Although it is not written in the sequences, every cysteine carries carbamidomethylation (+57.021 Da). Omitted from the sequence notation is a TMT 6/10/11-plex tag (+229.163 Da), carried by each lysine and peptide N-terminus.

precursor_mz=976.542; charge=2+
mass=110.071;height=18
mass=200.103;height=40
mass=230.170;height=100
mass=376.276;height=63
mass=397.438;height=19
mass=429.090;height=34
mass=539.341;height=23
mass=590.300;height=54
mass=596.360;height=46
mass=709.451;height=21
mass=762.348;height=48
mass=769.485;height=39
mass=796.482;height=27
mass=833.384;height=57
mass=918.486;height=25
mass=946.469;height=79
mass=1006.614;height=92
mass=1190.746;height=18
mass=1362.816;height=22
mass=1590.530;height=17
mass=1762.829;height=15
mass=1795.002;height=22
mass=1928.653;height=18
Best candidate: STGDGDALPLSLGYK - 99%
Modified residues: only the fixed ones; Formula: C81[13C]8H144N18[15N]2O28; Theoretical neutral mass: 1951.0668 Da; Intensity explained: 70%; Backbone bonds with an ion: 9 of 14; Neutral mass: 1951.069 Da; Order taken from the database: S1-D4, G5-D6, P9-L10
Ions assigned: 230.17 (cleaved tag) | 1006.61 (y7) | 946.47 (b8) | 376.28 (y1) | 833.38 (b7) | 590.30 (b4) | 762.35 (b6) | 596.36 (y3) | 796.48 (y5) | 539.34 (y2) | 709.45 (y4) | 1190.75 (y9)

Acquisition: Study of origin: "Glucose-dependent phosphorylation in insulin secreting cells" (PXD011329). This sample is of Rattus norvegicus origin. Recorded for this sample: strain: INS-1E; material: cell lysate; medium: Krebs-Ringer bicarbonate HEPES buffer; multiplexed conditions: high glucose 16.7 mM and low glucose 2.5 mM at 5, 30 and 60 min. Digestion of the proteins employed trypsin. The mass spectrometer was LTQ Orbitrap Elite.